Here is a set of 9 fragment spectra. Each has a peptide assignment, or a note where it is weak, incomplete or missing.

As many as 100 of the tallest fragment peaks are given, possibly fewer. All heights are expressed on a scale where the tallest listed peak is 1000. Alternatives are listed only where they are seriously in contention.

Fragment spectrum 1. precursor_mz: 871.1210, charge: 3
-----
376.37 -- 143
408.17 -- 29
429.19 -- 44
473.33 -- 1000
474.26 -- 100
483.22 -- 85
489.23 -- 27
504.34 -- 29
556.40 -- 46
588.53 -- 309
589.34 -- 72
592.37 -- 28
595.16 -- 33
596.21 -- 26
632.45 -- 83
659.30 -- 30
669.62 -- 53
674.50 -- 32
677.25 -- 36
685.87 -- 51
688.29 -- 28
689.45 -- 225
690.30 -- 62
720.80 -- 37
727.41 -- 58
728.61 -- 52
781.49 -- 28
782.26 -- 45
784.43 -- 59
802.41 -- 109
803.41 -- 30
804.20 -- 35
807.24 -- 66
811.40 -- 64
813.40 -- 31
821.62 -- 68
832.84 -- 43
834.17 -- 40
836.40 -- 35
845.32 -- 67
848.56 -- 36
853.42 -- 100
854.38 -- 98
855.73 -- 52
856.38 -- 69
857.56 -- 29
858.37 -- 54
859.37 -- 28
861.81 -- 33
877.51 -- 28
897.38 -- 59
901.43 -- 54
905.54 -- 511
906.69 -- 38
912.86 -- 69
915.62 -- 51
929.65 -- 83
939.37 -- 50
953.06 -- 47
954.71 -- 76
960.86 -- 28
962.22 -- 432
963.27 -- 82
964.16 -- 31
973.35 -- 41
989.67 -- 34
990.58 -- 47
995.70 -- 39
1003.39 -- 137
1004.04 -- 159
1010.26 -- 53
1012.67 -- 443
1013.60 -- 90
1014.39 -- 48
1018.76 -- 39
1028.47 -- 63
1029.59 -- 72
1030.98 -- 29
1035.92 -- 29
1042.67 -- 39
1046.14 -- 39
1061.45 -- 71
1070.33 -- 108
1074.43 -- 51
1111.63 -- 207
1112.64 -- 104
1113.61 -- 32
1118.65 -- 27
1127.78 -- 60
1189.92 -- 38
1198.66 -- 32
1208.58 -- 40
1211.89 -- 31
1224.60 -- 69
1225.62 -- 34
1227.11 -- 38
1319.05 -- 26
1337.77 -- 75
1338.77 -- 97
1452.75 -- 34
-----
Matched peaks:
m/z 376.37: y1 +K(+229.16)
m/z 473.33: y2 +P
m/z 588.53: y3 +D
m/z 689.45: y4 +T
m/z 802.41: y5 +L
m/z 811.40: b5
m/z 1111.63: b8 +SNV
m/z 1224.60: b9 +L
m/z 1337.77: b10 +L
m/z 1452.75: b11 +D
m/z 905.54: b14^2+ +EEV
m/z 962.22: b15^2+ +L
m/z 1070.33: b17^2+ +TD
m/z 1012.67: b16^2+ or b7
m/z 474.26: y2 isotope
m/z 589.34: y3 isotope
m/z 690.30: y4 isotope
m/z 803.41: y5 isotope
m/z 1112.64: b8 isotope
m/z 1225.62: b9 isotope
Putative IDs:
1. (+229.16)-VS(+79.97)VSESNVLLDEEVLTDPK(+229.16)	50%
2. (+229.16)-VSVS(+79.97)ESNVLLDEEVLTDPK(+229.16)	35%
3. (+229.16)-VSVSES(+79.97)NVLLDEEVLTDPK(+229.16)	5%
The peaks do not settle the modification site.
Measured neutral mass: 2610.341 Da

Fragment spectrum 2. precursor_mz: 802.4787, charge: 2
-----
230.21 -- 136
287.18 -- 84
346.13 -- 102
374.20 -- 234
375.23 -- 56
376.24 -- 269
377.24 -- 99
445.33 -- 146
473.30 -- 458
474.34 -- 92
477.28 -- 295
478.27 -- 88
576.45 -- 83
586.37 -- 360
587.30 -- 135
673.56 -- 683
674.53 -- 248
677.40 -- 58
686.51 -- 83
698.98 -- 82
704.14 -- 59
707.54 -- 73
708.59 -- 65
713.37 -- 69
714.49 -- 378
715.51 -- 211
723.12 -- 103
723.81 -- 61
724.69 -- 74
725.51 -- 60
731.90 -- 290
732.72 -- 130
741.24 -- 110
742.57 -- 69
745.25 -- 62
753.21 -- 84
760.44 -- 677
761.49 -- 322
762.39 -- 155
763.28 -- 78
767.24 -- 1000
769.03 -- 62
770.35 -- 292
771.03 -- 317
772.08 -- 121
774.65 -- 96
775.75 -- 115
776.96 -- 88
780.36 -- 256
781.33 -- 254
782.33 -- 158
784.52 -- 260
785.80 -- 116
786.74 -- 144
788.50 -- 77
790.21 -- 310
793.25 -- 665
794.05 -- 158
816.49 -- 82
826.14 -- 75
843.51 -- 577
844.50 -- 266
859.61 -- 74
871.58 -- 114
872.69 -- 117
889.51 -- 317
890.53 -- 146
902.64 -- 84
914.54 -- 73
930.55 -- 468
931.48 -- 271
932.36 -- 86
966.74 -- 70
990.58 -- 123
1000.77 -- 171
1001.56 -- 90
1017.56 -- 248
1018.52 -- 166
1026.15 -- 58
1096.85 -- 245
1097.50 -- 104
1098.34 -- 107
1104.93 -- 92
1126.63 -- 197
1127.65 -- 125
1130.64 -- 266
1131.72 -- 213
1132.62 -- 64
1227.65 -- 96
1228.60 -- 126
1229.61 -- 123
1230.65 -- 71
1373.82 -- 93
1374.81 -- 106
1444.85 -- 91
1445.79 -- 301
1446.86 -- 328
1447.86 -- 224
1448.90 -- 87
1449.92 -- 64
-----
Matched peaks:
m/z 376.24: y1 +K(+229.16)
m/z 477.28: y2 +T
m/z 576.45: y3 +V
m/z 673.56: y4 +P
m/z 760.44: y5 +S
m/z 889.51: y6 +E
m/z 1017.56: y7 +Q
m/z 1130.64: y8 +L
m/z 287.18: b1 +(+229.16)-G
m/z 374.20: b2 +S
m/z 473.30: b3 +V
m/z 586.37: b4 +L
m/z 714.49: b5 +Q
m/z 843.51: b6 +E
m/z 930.55: b7 +S
m/z 1126.63: b9 +PV
m/z 1227.65: b10 +T
m/z 742.57: y5-18
m/z 346.13: a2
m/z 445.33: a3
m/z 793.25: prec-18^2+
m/z 375.23: b2 isotope
m/z 377.24: y1 isotope
m/z 474.34: b3 isotope
m/z 478.27: y2 isotope
m/z 587.30: b4 isotope
m/z 674.53: y4 isotope
m/z 715.51: b5 isotope
m/z 761.49: y5 isotope
m/z 844.50: b6 isotope
m/z 890.53: y6 isotope
m/z 931.48: b7 isotope
m/z 1018.52: y7 isotope
m/z 1127.65: b9 isotope
m/z 1131.72: y8 isotope
Putative IDs:
1. (+229.16)-GSVLQESPVTK(+229.16) at M+1	99%
Cleavages seen: 10 of 10 | Measured neutral mass: 1602.943 Da (M+1 peak)

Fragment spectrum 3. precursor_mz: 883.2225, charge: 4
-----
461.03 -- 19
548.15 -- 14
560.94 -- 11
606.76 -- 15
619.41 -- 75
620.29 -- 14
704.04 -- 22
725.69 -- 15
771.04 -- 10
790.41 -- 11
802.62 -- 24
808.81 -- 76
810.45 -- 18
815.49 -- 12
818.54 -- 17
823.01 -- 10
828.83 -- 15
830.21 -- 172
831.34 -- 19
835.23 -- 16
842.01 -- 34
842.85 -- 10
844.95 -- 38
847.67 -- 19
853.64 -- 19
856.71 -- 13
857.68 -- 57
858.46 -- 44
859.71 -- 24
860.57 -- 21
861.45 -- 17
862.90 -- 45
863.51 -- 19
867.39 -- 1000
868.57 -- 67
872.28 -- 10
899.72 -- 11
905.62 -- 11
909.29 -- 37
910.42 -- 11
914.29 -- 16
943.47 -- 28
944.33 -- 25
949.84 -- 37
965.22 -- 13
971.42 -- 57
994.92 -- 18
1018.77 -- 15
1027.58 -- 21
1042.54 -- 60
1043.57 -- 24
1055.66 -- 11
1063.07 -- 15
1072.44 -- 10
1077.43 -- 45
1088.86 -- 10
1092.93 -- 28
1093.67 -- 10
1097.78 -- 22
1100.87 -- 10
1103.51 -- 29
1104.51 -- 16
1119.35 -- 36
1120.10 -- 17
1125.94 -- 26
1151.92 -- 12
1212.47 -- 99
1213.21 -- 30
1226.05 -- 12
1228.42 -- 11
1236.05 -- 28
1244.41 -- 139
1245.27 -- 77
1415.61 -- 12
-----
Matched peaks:
m/z 909.29: y16^2+
m/z 1244.41: y20^2+
m/z 862.90: y21^3+ +V
m/z 619.41: b4
m/z 943.47: b8
m/z 1042.54: b9 +V
m/z 1027.58: b16^2+
m/z 830.21: b7 or y20^3+
m/z 620.29: b4 isotope
m/z 1043.57: b9 isotope
Putative IDs:
1. (+229.16)-AC(+57.02)SAPGGLVPSEK(+229.16)PPM(+15.99)MPQAQPAIPRPNR at M+1	75%
2. (+229.16)-AC(+57.02)SAPGGLVPSEK(+229.16)PPMM(+15.99)PQAQPAIPRPNR at M+1	20%
The peaks do not settle the modification site.
Measured neutral mass: 3528.861 Da (M+1 peak)

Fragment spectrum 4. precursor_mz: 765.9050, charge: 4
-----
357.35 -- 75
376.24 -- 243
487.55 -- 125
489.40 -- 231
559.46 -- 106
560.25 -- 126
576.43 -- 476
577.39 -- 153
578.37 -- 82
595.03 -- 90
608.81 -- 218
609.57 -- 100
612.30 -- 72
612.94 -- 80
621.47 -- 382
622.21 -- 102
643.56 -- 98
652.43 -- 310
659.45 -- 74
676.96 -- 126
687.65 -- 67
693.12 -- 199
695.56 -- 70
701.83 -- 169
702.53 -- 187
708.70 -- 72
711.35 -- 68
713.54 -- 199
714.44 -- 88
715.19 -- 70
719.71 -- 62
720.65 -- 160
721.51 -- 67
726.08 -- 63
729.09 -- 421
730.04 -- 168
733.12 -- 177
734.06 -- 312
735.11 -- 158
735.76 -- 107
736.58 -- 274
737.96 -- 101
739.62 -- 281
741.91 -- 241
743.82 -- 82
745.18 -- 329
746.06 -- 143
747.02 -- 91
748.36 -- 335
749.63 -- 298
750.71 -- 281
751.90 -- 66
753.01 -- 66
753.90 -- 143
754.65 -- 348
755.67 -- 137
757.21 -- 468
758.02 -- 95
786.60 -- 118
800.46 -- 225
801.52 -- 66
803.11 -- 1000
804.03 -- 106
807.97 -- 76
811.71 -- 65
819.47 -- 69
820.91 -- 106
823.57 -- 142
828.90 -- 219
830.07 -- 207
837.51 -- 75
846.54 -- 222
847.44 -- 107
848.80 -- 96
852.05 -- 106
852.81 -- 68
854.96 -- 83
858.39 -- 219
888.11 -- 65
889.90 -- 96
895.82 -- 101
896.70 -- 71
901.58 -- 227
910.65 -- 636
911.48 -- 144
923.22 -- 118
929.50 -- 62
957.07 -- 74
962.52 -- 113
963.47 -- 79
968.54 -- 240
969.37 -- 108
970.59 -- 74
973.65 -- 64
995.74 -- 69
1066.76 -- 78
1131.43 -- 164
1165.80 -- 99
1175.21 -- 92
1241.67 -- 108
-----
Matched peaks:
m/z 376.24: y1 +K(+229.16)
m/z 489.40: y2 +I
m/z 576.43: y3 +S
m/z 713.54: y4 +H
m/z 357.35: y4^2+
m/z 800.46: y5 +S
m/z 929.50: y6 +E
m/z 1241.67: y9 +PTN
m/z 621.47: y9^2+
m/z 729.09: y11^2+ +SQ
m/z 786.60: y12^2+ +N(+0.98)
m/z 923.22: y15^2+ +SVS
m/z 973.65: b5
m/z 487.55: b5^2+
m/z 608.81: b8^2+ +SGV
m/z 652.43: b9^2+ +S
m/z 745.18: b11^2+ +VS
m/z 803.11: b12^2+ +N(+0.98)
m/z 846.54: b13^2+ +S
m/z 910.65: b14^2+ +Q
m/z 1066.76: b17^2+ +PTN
m/z 1131.43: b18^2+ +E
m/z 695.56: y4-18
m/z 837.51: b13-18^2+
m/z 559.46: b7^2+ or y3-17
m/z 577.39: y3 isotope
m/z 714.44: y4 isotope
m/z 801.52: y5 isotope
Putative IDs:
1. (+229.16)-AGK(+229.16)EESGVSVSN(+0.98)SQPTNESHSIK(+229.16)	95%
Mass error: -2.3 ppm | Cleavages seen: 13 of 22 | Measured neutral mass: 3059.591 Da

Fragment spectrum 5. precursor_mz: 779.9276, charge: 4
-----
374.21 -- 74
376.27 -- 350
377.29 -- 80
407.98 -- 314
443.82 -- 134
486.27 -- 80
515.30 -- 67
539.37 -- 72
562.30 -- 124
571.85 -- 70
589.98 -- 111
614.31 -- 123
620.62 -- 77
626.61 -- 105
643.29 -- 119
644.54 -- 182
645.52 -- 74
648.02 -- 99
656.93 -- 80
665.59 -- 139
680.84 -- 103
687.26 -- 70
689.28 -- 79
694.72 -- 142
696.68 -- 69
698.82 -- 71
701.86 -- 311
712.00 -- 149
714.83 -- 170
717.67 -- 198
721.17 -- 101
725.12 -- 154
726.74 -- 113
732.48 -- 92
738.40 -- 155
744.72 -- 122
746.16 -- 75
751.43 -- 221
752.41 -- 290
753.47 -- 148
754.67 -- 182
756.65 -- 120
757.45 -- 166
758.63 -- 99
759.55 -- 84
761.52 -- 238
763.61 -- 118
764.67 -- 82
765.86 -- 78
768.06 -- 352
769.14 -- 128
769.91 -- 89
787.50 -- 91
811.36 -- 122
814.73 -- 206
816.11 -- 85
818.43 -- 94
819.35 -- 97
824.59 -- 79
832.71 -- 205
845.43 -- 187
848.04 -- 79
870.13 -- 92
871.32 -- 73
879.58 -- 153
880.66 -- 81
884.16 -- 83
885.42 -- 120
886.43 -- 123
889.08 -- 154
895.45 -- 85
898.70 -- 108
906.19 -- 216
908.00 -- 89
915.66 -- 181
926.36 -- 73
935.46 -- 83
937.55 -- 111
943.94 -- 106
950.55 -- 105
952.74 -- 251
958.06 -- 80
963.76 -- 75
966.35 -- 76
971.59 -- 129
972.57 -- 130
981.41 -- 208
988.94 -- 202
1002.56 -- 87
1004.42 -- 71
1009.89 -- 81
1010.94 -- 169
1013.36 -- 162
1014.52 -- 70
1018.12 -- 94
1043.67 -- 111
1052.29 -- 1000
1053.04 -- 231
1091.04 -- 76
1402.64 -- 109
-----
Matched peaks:
m/z 1052.29: y18^2+
m/z 701.86: y18^3+
m/z 768.06: y20^3+ +AQ
m/z 644.54: b4
m/z 757.45: b5 +L
m/z 814.73: b6 +G
m/z 758.63: b5 isotope
Putative IDs:
1. (+229.16)-TLTVLGAQPDLLSYEDLELAVGHLYR at M+1	45%
2. other	55%
Measured neutral mass: 3115.681 Da (M+1 peak)

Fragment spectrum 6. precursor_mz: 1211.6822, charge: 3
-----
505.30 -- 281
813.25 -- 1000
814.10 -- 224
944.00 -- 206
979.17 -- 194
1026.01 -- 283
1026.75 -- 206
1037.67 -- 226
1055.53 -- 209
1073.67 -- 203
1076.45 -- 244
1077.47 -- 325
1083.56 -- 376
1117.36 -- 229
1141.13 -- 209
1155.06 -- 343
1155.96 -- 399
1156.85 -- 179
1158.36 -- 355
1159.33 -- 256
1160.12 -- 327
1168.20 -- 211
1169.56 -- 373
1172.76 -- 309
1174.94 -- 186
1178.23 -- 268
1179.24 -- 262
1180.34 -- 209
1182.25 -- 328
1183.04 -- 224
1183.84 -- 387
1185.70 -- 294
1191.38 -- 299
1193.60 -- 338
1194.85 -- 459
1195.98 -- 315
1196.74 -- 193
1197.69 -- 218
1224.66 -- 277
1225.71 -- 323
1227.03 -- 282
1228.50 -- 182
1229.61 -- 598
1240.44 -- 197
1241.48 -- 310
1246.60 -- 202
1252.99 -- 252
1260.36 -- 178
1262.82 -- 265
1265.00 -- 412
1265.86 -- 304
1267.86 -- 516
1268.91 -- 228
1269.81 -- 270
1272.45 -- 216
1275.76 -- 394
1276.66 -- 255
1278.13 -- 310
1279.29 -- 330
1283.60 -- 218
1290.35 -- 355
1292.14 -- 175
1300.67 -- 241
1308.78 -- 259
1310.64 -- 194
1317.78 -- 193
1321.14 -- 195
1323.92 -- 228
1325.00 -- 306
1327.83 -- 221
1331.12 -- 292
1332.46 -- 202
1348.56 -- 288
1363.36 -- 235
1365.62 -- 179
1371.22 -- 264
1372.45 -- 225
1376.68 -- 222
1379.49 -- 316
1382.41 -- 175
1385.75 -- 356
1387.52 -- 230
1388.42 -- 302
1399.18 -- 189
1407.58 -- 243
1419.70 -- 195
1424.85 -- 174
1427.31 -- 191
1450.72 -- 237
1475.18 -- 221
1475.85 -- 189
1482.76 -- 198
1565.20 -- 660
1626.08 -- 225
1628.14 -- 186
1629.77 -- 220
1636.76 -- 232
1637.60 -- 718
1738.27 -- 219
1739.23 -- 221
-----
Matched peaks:
m/z 505.30: y2 +EK(+229.16)
m/z 1077.47: y7
m/z 1224.66: y8 +F
m/z 1323.92: y9 +V
m/z 1424.85: y10 +T
m/z 1183.84: y17^2+
m/z 1240.44: y18^2+ +L
m/z 1275.76: y19^2+ +A
m/z 1475.18: y22^2+ +NWV
m/z 1083.56: b7
m/z 1267.86: b9 +AL
m/z 813.25: b10^2+ +K(+229.16)
m/z 1026.01: b14^2+
m/z 1155.96: b17^2+ +TGT
m/z 1450.72: b22^2+
m/z 1565.20: b24^2+ +ND
m/z 1629.77: b25^2+ +E
m/z 1268.91: b9 isotope
Putative IDs:
1. (+229.16)-MPLLNWVALK(+229.16)PSQ(+0.98)ITGTVFTELNDEK(+229.16)	80%
2. (+229.16)-MPLLNWVALK(+229.16)PSQITGTVFTELN(+0.98)DEK(+229.16)	5%
3. other	15%
The peaks do not settle the modification site.
Measured neutral mass: 3632.025 Da

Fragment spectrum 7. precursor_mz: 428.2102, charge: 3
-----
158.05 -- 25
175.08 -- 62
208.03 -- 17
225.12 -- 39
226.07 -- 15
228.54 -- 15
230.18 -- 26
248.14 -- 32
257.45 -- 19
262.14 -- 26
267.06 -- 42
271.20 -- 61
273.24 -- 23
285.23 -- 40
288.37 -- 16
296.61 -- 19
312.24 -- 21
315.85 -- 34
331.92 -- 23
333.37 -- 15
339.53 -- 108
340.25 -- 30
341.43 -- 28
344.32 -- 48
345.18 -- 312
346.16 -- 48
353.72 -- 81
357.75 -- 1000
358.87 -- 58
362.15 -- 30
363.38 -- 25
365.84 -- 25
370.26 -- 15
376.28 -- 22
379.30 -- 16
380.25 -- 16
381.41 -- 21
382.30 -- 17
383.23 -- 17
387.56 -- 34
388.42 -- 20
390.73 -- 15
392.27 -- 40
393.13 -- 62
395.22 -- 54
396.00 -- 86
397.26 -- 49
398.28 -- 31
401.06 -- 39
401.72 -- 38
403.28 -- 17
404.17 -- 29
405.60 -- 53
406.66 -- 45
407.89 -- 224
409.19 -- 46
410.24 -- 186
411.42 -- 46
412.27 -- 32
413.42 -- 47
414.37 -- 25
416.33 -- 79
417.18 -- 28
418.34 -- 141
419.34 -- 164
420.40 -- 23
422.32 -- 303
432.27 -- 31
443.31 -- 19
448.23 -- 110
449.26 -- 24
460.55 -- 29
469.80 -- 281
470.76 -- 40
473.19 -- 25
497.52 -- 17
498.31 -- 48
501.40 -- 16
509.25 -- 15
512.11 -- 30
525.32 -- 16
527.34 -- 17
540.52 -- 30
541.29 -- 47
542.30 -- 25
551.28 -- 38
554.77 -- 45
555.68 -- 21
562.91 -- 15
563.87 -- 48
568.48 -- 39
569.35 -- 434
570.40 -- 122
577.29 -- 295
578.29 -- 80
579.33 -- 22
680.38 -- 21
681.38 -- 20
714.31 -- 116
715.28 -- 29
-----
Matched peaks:
m/z 175.08: y1 +R
m/z 448.23: y3 +C(+57.02)I
m/z 577.29: y4 +E
m/z 714.31: y5 +H
m/z 357.75: y5^2+
m/z 469.80: y7^2+ +SH
m/z 345.18: b1 +(+229.16)-N(+0.98)
m/z 432.27: b2 +S
m/z 569.35: b3 +H
m/z 353.72: b4^2+ +H
m/z 418.34: b5^2+ +E
m/z 541.29: a3
m/z 422.32: prec-18^3+
m/z 449.26: y3 isotope
m/z 570.40: b3 isotope
m/z 578.29: y4 isotope
m/z 715.28: y5 isotope
Putative IDs:
1. (+229.16)-N(+0.98)SHHEC(+57.02)IR	99%
Mass error: +0.0 ppm | Cleavages seen: 6 of 7 | Measured neutral mass: 1281.609 Da

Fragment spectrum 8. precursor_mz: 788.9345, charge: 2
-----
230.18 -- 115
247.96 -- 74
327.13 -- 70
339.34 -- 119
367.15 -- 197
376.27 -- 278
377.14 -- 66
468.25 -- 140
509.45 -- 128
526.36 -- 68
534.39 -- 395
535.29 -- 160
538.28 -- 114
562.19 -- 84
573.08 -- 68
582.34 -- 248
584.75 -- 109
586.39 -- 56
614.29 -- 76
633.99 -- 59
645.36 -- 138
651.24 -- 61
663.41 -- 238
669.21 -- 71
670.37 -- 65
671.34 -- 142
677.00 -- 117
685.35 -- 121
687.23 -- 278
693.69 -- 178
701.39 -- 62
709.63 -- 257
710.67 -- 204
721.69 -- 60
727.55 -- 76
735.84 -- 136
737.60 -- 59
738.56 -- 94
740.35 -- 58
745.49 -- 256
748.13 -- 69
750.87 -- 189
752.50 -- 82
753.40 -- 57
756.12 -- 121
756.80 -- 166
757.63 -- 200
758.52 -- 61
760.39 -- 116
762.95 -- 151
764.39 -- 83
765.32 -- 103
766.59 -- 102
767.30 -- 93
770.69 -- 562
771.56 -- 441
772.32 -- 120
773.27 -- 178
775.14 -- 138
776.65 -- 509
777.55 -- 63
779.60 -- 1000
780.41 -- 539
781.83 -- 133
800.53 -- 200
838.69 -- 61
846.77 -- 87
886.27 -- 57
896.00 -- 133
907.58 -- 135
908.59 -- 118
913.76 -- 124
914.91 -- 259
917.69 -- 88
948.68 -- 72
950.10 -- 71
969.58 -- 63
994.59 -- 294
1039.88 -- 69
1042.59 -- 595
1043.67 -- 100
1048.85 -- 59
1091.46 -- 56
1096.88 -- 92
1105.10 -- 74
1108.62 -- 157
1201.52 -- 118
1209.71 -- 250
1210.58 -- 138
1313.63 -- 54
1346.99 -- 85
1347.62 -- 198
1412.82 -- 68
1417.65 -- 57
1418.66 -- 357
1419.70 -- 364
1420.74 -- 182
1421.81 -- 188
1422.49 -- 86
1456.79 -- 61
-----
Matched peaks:
m/z 376.27: y1 +K(+229.16)
m/z 534.39: y3 +GT
m/z 663.41: y4 +E
m/z 776.65: y5 +L
m/z 907.58: y6 +M
m/z 994.59: y7 +S
m/z 1108.62: y8 +N
m/z 1209.71: y9 +T
m/z 367.15: b1 +(+229.16)-H
m/z 468.25: b2 +T
m/z 582.34: b3 +N
m/z 800.53: b5 +SM
m/z 1042.59: b7 +LE
m/z 651.24: b4-18
m/z 339.34: a1
m/z 779.60: prec-18^2+
m/z 377.14: y1 isotope
m/z 535.29: y3 isotope
m/z 777.55: y5 isotope
m/z 1043.67: b7 isotope
m/z 1210.58: y9 isotope
Putative IDs:
1. (+229.16)-HTNSMLEGTK(+229.16) at M+1	99%
Cleavages seen: 8 of 9 | Measured neutral mass: 1575.854 Da (M+1 peak)

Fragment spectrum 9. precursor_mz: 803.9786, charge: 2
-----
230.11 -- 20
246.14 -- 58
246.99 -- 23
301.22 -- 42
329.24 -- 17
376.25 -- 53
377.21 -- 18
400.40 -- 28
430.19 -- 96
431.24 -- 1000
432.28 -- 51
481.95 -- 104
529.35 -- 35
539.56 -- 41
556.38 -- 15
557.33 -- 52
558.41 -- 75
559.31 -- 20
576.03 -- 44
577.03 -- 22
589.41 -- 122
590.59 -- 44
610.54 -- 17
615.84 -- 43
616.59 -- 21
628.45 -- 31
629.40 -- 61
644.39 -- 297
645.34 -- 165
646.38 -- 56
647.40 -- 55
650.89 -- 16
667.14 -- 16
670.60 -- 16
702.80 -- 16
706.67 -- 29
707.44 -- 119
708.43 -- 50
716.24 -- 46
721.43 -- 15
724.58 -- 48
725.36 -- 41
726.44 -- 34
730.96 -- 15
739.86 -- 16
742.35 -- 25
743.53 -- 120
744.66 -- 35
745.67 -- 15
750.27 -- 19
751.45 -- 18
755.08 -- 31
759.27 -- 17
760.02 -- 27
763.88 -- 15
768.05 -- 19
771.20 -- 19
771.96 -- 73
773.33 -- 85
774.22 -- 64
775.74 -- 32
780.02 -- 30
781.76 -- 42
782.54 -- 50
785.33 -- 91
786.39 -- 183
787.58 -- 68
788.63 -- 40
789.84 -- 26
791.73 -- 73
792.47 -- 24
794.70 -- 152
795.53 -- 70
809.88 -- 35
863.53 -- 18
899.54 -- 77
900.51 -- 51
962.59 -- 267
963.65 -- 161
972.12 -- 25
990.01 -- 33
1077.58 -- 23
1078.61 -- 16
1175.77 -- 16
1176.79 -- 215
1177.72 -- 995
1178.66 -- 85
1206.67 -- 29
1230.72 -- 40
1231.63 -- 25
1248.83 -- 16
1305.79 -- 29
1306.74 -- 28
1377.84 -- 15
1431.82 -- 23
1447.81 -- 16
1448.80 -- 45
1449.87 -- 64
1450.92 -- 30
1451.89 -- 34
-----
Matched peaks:
m/z 376.25: y1 +K(+229.16)
m/z 707.44: y4 +PPH
m/z 962.59: y6 +VR
m/z 481.95: y6^2+
m/z 1077.58: y7 +D
m/z 1206.67: y8 +E
m/z 1305.79: y9 +V
m/z 301.22: b1 +(+229.16)-A
m/z 400.40: b2 +V
m/z 529.35: b3 +E
m/z 644.39: b4 +D
m/z 743.53: b5 +V
m/z 899.54: b6 +R
m/z 1230.72: b9 +PPH
m/z 794.70: prec-18^2+
m/z 377.21: y1 isotope
m/z 645.34: b4 isotope
m/z 708.43: y4 isotope
m/z 744.66: b5 isotope
m/z 900.51: b6 isotope
m/z 963.65: y6 isotope
m/z 1078.61: y7 isotope
m/z 1231.63: b9 isotope
m/z 1306.74: y9 isotope
Putative IDs:
1. (+229.16)-AVEDVRPPHK(+229.16) at M+1	99%
Cleavages seen: 7 of 9 | Measured neutral mass: 1605.943 Da (M+1 peak)

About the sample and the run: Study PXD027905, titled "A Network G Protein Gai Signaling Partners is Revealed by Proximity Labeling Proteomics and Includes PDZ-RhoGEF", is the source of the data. The sample analysed here came from Homo sapiens. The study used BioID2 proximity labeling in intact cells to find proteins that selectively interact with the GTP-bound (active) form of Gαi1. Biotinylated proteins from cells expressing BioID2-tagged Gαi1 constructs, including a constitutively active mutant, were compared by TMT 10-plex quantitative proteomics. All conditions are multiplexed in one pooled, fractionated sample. Proteolytic enzyme: trypsin. Mass spectrometer Orbitrap Fusion, fragmentation CID. MS2 resolution: low (0.5 m/z tolerance).